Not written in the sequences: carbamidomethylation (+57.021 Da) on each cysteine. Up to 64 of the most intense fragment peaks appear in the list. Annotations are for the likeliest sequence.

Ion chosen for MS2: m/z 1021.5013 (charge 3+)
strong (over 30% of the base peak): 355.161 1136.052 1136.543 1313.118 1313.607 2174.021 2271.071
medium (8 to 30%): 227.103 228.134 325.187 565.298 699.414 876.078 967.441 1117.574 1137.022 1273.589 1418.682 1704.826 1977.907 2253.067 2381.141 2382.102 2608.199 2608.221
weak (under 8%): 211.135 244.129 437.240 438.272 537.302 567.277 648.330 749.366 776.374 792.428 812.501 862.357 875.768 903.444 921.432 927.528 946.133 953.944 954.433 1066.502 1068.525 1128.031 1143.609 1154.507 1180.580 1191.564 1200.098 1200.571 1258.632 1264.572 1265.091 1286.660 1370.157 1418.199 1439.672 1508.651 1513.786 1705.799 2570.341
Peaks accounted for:
y10 1117.574
y15 1704.826
y17++ 953.944
y18 1977.907
y20 2174.021
y21 2271.071
y21++ 1136.052
y23++ 1264.572
y24++ 1313.118
y26++ 1418.199
b2 228.134
b3 325.187
b4 438.272
b7 792.428
y21-H2O 2253.067
y22-H2O 2381.141
y22-NH3 2382.102
y22-NH3++ 1191.564
y24-NH3 2608.199
int(PEQ) 355.161
int(PLPE) 437.240
int(PLPEQ) 565.298
int(PPVASD) 567.277
y21++ 13C 1136.543
Best match: NLPLPEQPPVASDWQSADERNVNVSSGR (strong, 90%)
Elemental formula: C130H204N40O46; Precursor mass error: -1.1 ppm; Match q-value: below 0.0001; Protein: Uncharacterized protein (SMACR_07838, A0A8S8ZTI9); Organism: Sordaria macrospora; Residues whose order the peaks leave open: N1-L2, E6-Q7, P9-V10, S12-D13, W14-D18, E19-R28

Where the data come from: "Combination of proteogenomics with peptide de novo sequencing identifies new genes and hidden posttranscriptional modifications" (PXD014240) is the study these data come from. The sample originates from Sordaria macrospora. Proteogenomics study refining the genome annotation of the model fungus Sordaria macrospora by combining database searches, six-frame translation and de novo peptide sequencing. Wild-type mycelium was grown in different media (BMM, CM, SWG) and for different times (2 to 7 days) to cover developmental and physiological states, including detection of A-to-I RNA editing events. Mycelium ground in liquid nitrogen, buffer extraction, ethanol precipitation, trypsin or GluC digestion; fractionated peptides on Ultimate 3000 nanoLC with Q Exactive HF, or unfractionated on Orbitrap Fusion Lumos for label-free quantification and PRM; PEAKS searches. Experimental condition: strain: R19027 (wild type); genotype: wild type; genome: PRJNA391581; material: mycelium; time: 7 days; medium: BMM liquid medium; method: trypsin digestion, pH 8. Protein digestion was performed with trypsin.